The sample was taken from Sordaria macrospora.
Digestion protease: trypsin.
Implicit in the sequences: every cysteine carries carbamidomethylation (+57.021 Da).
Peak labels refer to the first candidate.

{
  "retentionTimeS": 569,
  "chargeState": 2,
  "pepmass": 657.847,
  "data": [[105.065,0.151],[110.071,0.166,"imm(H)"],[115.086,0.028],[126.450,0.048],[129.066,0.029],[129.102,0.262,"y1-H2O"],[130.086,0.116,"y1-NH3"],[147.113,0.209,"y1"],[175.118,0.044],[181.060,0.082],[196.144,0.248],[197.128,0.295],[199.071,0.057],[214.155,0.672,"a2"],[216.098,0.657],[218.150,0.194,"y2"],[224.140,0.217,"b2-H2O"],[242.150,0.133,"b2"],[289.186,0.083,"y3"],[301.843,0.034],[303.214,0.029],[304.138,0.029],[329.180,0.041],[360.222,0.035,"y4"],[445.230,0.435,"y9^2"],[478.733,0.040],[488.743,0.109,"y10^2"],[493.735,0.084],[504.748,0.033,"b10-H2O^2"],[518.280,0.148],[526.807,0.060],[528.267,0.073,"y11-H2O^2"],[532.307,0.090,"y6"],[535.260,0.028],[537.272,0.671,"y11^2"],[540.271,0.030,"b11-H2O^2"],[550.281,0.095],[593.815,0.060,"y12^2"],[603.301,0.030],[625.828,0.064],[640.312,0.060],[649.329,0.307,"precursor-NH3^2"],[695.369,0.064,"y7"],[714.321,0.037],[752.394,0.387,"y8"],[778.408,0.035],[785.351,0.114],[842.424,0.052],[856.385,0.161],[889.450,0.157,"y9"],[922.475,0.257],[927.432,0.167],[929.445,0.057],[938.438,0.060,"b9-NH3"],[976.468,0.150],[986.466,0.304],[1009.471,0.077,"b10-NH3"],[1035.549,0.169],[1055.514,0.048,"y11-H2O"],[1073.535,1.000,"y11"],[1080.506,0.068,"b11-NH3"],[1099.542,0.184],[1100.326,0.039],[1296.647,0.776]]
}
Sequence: QLPSHGYTAAAAK (99%)
Mods: none; Molecular formula: C58H91N17O18; Calculated monoisotopic mass: 1313.6728 Da; Bonds covered: 11 of 12; Protein: Uncharacterized protein (SMACR_06385, A0A8S8ZIQ0); Residues: 345-357; Neutral mass: 1313.679 Da; Peptide ends: one end was not made by the enzyme